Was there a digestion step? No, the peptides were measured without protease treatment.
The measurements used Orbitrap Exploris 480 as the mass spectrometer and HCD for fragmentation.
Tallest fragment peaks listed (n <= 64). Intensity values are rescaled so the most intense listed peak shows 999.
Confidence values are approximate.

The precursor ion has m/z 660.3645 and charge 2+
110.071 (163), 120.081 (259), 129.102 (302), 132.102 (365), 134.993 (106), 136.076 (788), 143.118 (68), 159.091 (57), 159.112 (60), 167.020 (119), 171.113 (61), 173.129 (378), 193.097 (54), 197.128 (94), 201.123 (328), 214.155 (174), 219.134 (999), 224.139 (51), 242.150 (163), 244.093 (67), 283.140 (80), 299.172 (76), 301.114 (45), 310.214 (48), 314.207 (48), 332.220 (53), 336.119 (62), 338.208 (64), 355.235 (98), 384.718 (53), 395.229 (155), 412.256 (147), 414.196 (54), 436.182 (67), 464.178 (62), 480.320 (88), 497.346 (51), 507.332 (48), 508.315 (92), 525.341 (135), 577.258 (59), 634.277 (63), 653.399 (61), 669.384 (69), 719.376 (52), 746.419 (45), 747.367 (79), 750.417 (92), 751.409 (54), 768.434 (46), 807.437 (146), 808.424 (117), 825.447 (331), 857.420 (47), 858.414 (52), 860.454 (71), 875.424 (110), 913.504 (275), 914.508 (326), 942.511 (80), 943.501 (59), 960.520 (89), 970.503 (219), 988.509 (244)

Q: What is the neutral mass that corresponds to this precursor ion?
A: 1318.714 Da = 2 × (m/z − 1.00728).

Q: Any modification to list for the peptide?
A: No, none to report.

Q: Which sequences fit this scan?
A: QLIGIQDGYLSL
ID confidence: 0.99
Could also be: none

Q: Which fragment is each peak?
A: {"132.102": "y1+", "136.076": "Y immonium", "143.118": "int. IG-CO", "171.113": "int. IG", "201.123": "y2-H2O+", "214.155": "a2+", "219.134": "y2+", "224.139": "b2-H2O+", "242.150": "b2+", "244.093": "int. QD", "299.172": "int. GIQ", "301.114": "int. QDG", "314.207": "y3-H2O+", "332.220": "y3+", "336.119": "int. DGY", "338.208": "b3-NH3+", "355.235": "b3+", "395.229": "b4-NH3+", "412.256": "b4+", "414.196": "int. GIQD", "464.178": "int. QDGY", "497.346": "a5+", "507.332": "b5-H2O+", "508.315": "b5-NH3+", "525.341": "b5+", "653.399": "b6+", "750.417": "b7-H2O+", "807.437": "b8-H2O+", "808.424": "b8-NH3+", "825.447": "b8+", "960.520": "a9+", "970.503": "b9-H2O+", "988.509": "b9+"}

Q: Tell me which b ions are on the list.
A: b2, b3, b4, b5, b6, b8 and b9.

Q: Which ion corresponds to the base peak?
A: The signal at m/z 219.134 is annotated y2+: the last 2 residues (SL), charge 1+.